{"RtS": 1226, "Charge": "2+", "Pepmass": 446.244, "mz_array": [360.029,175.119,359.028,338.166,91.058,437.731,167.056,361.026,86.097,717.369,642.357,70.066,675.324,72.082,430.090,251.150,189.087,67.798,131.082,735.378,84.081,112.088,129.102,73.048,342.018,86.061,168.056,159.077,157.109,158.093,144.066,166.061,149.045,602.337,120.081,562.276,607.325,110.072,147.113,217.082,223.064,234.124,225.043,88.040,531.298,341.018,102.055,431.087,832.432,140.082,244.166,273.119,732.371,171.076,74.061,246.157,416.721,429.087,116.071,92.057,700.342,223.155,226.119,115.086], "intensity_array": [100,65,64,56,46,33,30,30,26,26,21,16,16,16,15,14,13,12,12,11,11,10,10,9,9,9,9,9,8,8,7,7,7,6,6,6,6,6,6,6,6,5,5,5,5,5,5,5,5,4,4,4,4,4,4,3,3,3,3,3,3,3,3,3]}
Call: RQVFADR - high
Modified residues: none
Chemical formula: C38H62N14O11
Theoretical neutral mass: 890.4722 Da
Explained intensity: 24%
Backbone bonds with an ion: 5 of 6
Species: Pristionchus pacificus
Observed mass: 890.473 Da
Stretches of unproven order: V3-F4
Explained peaks:
72.082  Imm-V
88.040  Imm-D
112.088  Imm-R-17
120.081  Imm-F
157.109  y1-18
158.093  y1-17
175.119  y1
273.119  y2-17
437.731  precursor-17^2
531.298  b4
602.337  b5
607.325  y5
700.342  b6-17
717.369  b6
735.378  y6

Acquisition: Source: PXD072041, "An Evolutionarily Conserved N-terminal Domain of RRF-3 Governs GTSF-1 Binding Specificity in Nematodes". The study covers Caenorhabditis briggsae and Pristionchus pacificus. Sample details: material: whole animals (gravid adults); genotype: wild type; treatment: IgG control (rabbit IgG); time: adult; extract: immunoprecipitation. Digestion of the proteins employed trypsin. Spectra were acquired by HCD fragmentation; the instrument was Q Exactive Plus.